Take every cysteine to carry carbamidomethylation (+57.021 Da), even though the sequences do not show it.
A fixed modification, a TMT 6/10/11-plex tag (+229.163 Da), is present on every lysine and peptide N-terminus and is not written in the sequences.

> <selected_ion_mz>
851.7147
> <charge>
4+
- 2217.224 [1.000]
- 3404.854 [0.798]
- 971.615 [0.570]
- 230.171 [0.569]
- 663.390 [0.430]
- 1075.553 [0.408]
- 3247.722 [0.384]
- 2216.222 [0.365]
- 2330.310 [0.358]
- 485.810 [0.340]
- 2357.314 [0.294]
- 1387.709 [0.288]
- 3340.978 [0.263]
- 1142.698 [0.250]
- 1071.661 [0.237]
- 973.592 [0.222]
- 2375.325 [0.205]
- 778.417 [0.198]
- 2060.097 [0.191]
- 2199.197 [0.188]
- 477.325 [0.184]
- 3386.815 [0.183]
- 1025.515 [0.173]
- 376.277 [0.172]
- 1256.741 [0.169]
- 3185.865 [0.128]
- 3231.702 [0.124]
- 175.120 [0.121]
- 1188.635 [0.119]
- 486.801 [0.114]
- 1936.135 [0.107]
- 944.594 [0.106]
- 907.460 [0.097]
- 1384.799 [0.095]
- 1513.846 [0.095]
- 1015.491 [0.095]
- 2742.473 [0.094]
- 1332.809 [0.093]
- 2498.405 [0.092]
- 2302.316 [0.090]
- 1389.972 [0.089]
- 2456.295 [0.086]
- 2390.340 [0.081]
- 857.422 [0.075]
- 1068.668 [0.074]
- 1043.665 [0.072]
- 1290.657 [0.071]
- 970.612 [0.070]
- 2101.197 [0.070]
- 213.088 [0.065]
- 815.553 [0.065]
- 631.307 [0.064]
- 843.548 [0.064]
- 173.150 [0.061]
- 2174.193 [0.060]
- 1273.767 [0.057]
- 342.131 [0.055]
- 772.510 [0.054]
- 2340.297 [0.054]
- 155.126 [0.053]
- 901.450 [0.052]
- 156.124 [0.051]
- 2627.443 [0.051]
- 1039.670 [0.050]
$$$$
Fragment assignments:
230.171 → whole tag
376.277 → y1
477.325 → y2
486.801 → b5^2
663.390 → y4
772.510 → b3
778.417 → y5
815.553 → a4
843.548 → b4
907.460 → y6
1043.665 → a6
1071.661 → b6
1075.553 → y8
1142.698 → b7
1188.635 → y9
1256.741 → b8
1384.799 → b9
1513.846 → b10
2101.197 → b13
2199.197 → b14-NH3
2216.222 → b14
Hits: {"GKQAEVANQETKEDLPAEN(deam)GETK": 0.99}
Mods: deamidation on N19 | Calculated monoisotopic mass: 3402.8290 Da | Mass error: +0.2 ppm | Share of listed intensity explained: 35% | Cleavages seen: 16 of 22 | Source protein: Non-histone chromosomal protein HMG-14 (HMGN1, P05114) | Position in protein: 60-82 | Neutral mass: 3402.830 Da

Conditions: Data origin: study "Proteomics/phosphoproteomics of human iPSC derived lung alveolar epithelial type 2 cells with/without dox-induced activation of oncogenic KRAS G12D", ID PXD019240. The sample was taken from Homo sapiens. Conditions of this sample: strain: iPSC line with NKX2-1 GFP and SFTPC tdTomato reporters; material: iPSC-derived alveolar epithelial type 2 cells; genotype: doxycycline-inducible KRAS G12D in AAVS1; extract: whole proteome; tmt mix: doxycycline vs vehicle. Cleavage enzyme: trypsin. Source instrument: Q Exactive HF-X. Fragment peaks have been charge-reduced to 1+ wherever their charge could be determined.